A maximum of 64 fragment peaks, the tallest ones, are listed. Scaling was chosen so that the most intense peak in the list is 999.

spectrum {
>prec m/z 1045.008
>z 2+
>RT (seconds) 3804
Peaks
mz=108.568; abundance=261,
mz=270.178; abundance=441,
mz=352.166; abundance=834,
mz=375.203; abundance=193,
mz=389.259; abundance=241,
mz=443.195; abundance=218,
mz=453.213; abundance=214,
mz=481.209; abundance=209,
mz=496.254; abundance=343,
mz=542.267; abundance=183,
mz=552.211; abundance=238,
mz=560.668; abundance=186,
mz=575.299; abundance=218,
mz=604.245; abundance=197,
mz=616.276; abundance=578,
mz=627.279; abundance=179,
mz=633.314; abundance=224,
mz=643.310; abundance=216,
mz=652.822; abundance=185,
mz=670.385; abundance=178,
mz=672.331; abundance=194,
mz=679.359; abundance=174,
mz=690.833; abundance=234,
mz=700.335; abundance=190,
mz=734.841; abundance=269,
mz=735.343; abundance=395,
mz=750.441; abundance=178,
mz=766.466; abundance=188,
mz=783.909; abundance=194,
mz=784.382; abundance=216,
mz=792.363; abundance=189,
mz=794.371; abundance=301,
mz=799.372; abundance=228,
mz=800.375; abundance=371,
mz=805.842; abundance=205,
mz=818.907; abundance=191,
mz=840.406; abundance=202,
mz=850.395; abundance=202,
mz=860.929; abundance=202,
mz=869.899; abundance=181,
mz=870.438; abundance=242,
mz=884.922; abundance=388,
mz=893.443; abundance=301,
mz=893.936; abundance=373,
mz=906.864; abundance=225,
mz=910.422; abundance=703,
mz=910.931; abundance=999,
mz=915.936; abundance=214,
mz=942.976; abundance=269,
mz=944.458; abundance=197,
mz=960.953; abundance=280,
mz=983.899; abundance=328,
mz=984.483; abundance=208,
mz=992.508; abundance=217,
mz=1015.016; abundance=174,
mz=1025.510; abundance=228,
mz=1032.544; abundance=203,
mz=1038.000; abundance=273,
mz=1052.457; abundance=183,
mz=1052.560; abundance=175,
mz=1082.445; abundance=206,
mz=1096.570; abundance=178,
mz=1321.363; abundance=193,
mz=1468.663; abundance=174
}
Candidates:
- AVVPGPAEHPLQYNYTFW - 0.50
Explained peaks: 910.931: y15²⁺ isotope; 352.166: y2; 910.422: y15²⁺; 616.276: y4; 270.178: b3; 942.976: b17²⁺; 453.213: y3; 860.929: b16-NH3²⁺; 818.907: b15²⁺

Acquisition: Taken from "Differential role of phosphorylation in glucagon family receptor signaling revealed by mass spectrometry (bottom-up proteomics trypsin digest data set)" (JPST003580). Species: Homo sapiens. Sample conditions: strain: FreeStyle 293-F; material: cells; treatment: vehicle (DMSO); time: 10 min. Enzyme used for proteolysis: trypsin.